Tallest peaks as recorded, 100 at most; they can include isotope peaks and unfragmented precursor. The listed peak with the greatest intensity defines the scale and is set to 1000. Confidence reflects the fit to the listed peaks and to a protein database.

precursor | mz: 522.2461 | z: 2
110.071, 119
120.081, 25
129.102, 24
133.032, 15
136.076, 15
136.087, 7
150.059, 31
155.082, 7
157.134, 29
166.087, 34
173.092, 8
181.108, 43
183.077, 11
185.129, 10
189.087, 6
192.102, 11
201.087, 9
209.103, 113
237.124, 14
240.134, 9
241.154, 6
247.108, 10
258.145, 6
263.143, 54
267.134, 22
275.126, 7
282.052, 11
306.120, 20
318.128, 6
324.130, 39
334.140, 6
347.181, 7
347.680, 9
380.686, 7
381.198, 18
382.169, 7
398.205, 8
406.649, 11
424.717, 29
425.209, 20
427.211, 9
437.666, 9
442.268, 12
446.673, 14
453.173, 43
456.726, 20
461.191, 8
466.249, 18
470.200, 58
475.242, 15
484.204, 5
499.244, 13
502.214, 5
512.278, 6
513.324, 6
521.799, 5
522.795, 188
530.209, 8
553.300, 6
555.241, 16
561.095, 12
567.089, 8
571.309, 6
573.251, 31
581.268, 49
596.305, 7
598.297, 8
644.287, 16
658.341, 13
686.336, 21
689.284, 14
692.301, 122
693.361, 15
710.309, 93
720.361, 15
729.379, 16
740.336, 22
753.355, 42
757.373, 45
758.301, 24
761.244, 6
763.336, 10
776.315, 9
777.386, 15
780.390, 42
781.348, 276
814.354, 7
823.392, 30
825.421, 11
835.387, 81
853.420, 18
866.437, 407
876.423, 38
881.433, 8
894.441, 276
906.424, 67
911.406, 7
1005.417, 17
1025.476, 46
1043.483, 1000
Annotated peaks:
150.059 y_1 +M
263.143 y_2 +L
720.361 y_6
835.387 y_7 +D
906.424 y_8 +A
209.103 b_2 +HA
324.130 b_3 +D
453.173 b_4 +E
581.268 b_5 +K
710.309 b_6 +E
781.348 b_7 +A
306.120 b_3-18
692.301 b_6-18
763.336 b_7-18
382.169 b_7-18^2+
876.423 b_8-18
181.108 a_2
753.355 a_7
1043.483 precursor
442.268 internal KEAL
502.214 internal DEKE
110.071 Imm-H
ID: HADEKEALM (confidence 99%)
Bond coverage: 8 of 8
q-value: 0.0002
Organism: Homo sapiens
Precursor neutral mass: 1042.478 Da
Order not shown by the fragments: none

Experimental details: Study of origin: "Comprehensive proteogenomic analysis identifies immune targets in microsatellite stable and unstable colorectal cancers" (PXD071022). Source species: Homo sapiens. Recorded for this sample: material: primary tumor tissue (large intestine); clinical group: colorectal adenocarcinoma; extract: HLA class I peptides (W6/32 immunoprecipitation). The samples were not digested with a protease. Spectra were acquired on Orbitrap Ascend.